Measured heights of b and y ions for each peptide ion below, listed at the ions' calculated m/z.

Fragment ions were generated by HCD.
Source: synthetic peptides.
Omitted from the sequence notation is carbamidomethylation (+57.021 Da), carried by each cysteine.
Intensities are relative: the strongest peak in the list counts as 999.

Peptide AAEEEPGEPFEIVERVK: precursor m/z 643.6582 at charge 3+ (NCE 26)
143.081: 150 (b2)
272.124: 70 (b3)
401.167: 50 (b4)
530.209: 60 (b5)
531.325: 20 (y4)
558.824: 110 (y9^2+)
630.393: 20 (y5)
651.856: 100 (y11^2+)
700.383: 999 (y12^2+)
743.477: 20 (y6)
764.904: 200 (y13^2+)
813.326: 10 (b8)
829.425: 250 (y14^2+)
872.520: 20 (y7)
893.947: 220 (y15^2+)
929.465: 30 (y16^2+)
1019.588: 10 (y8)
1116.641: 80 (y9)

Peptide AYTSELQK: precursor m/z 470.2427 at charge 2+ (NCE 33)
147.113: 100 (y1)
235.108: 200 (b2)
275.171: 180 (y2)
388.255: 190 (y3)
517.298: 110 (y4)
604.330: 320 (y5)
705.378: 999 (y6)
868.441: 90 (y7)

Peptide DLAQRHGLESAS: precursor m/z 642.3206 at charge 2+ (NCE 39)
106.050: 110 (y1)
177.087: 120 (y2)
229.118: 460 (b2)
264.119: 30 (y3)
300.155: 120 (b3)
361.191: 280 (b6^2+)
389.701: 999 (b7^2+)
393.162: 10 (y4)
428.214: 20 (b4)
446.243: 320 (b8^2+)
492.746: 20 (y9^2+)
506.246: 30 (y5)
510.765: 460 (b9^2+)
528.265: 30 (y10^2+)
554.281: 240 (b10^2+)
584.315: 290 (b5)
584.807: 10 (y11^2+)
589.799: 30 (b11^2+)
700.326: 40 (y7)
721.374: 170 (b6)
778.395: 220 (b7)
856.427: 80 (y8)
891.480: 80 (b8)
984.486: 70 (y9)
1020.522: 80 (b9)
1055.523: 140 (y10)
1107.554: 10 (b10)

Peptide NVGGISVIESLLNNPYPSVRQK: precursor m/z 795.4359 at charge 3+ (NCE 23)
214.119: 189 (b2)
271.140: 21 (b3)
328.162: 32 (b4)
441.246: 32 (b5)
528.278: 11 (b6)
714.426: 21 (y6)
758.418: 32 (y13^2+)
822.939: 42 (y14^2+)
879.481: 95 (y15^2+)
929.015: 63 (y16^2+)
972.531: 252 (y17^2+)
974.542: 21 (y8)
1029.073: 42 (y18^2+)
1057.584: 105 (y19^2+)
1086.095: 999 (y20^2+)

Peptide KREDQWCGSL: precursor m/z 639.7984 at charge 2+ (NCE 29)
132.102: 240 (y1)
219.134: 360 (y2)
276.155: 120 (y3)
285.203: 80 (b2)
414.246: 40 (b3)
422.209: 80 (b6^2+)
436.186: 440 (y4)
502.224: 639 (b7^2+)
529.273: 879 (b4)
530.735: 480 (b8^2+)
574.251: 999 (b9^2+)
622.265: 240 (y5)
657.331: 599 (b5)
750.324: 120 (y6)
843.411: 919 (b6)
1003.441: 280 (b7)
1060.463: 400 (b8)
1147.495: 160 (b9)
1150.495: 80 (y9)

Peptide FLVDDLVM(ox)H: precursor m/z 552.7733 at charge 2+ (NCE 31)
156.077: 160 (y1)
261.160: 999 (b2)
303.112: 440 (y2)
360.228: 40 (b3)
402.181: 160 (y3)
422.697: 50 (y7^2+)
479.239: 30 (y8^2+)
515.265: 130 (y4)
630.292: 220 (y5)
703.366: 20 (b6)
745.319: 579 (y6)
844.387: 909 (y7)
957.471: 100 (y8)

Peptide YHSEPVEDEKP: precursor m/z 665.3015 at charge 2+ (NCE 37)
116.071: 230 (y1)
244.166: 110 (y2)
301.130: 999 (b2)
373.208: 40 (y3)
388.162: 190 (b3)
488.235: 30 (y4)
517.204: 210 (b4)
583.770: 20 (y10^2+)
614.257: 30 (b5)
713.325: 70 (b6)
716.346: 20 (y6)
813.399: 50 (y7)
842.368: 40 (b7)
957.395: 90 (b8)
1029.474: 50 (y9)
1086.438: 50 (b9)

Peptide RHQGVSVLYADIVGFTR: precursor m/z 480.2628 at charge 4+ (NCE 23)
276.167: 20 (y2)
290.166: 60 (y5^2+)
371.205: 20 (b10^3+)
382.712: 60 (b7^2+)
409.547: 20 (b11^3+)
423.235: 60 (y3)
439.254: 180 (b8^2+)
480.257: 919 (y4)
520.785: 140 (b9^2+)
556.304: 70 (b10^2+)
578.316: 20 (b5)
579.325: 290 (y5)
613.817: 999 (b11^2+)
670.359: 110 (b12^2+)
670.864: 70 (y12^2+)
692.409: 20 (y6)
764.416: 40 (b7)
807.436: 40 (y7)
877.500: 60 (b8)
1226.628: 30 (b11)

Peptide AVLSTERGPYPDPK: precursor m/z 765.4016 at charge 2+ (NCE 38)
147.113: 220 (y1)
171.113: 140 (b2)
244.166: 999 (y2)
284.197: 30 (b3)
387.195: 10 (y7^2+)
456.245: 50 (y4)
757.420: 60 (b7)
773.383: 10 (y7)
814.442: 30 (b8)
929.484: 20 (y8)
1058.526: 20 (y9)
1074.558: 80 (b10)
1159.574: 20 (y10)
1246.606: 70 (y11)
1286.638: 669 (b12)
1359.690: 50 (y12)

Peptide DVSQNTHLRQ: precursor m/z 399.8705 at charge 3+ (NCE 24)
147.076: 10 (y1)
215.103: 90 (b2)
303.178: 20 (y2)
384.709: 40 (y6^2+)
416.262: 20 (y3)
448.738: 30 (y7^2+)
492.254: 999 (y8^2+)
553.320: 20 (y4)
654.368: 10 (y5)
768.411: 30 (y6)

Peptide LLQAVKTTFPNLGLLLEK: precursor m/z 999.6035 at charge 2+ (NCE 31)
147.113: 150 (y1)
227.175: 270 (b2)
276.155: 250 (y2)
355.234: 739 (b3)
389.239: 430 (y3)
426.271: 999 (b4)
502.324: 330 (y4)
525.340: 490 (b5)
607.351: 60 (b11^2+)
615.408: 70 (y5)
653.434: 60 (b6)
663.893: 80 (b12^2+)
672.429: 270 (y6)
692.403: 350 (b13^2+)
737.437: 180 (y13^2+)
748.945: 90 (b14^2+)
754.482: 280 (b7)
785.513: 110 (y7)
786.972: 50 (y14^2+)
805.487: 20 (b15^2+)
822.490: 70 (y15^2+)
855.530: 150 (b8)
886.519: 100 (y16^2+)
899.556: 20 (y8)
943.062: 30 (y17^2+)
996.609: 829 (y9)
1002.598: 270 (b9)
1143.677: 280 (y10)
1213.694: 20 (b11)
1244.725: 300 (y11)
1345.773: 549 (y12)
1383.799: 30 (b13)
1473.868: 500 (y13)
1496.884: 30 (b14)
1572.936: 110 (y14)
1609.968: 20 (b15)
1643.973: 20 (y15)

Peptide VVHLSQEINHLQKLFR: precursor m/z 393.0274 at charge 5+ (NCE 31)
175.119: 370 (y1)
218.139: 50 (y3^2+)
282.187: 40 (y4^2+)
314.527: 30 (y7^3+)
322.187: 999 (y2)
336.203: 410 (b3)
352.542: 30 (y8^3+)
390.237: 120 (y9^3+)
402.758: 120 (y6^2+)
435.271: 809 (y3)
449.287: 40 (b4)
471.288: 529 (y7^2+)
528.309: 659 (y8^2+)
536.319: 50 (b5)
563.366: 509 (y4)
584.851: 340 (y9^2+)
649.372: 200 (y10^2+)
691.425: 679 (y5)
756.918: 200 (y12^2+)
804.509: 559 (y6)
941.568: 70 (y7)
1055.611: 60 (y8)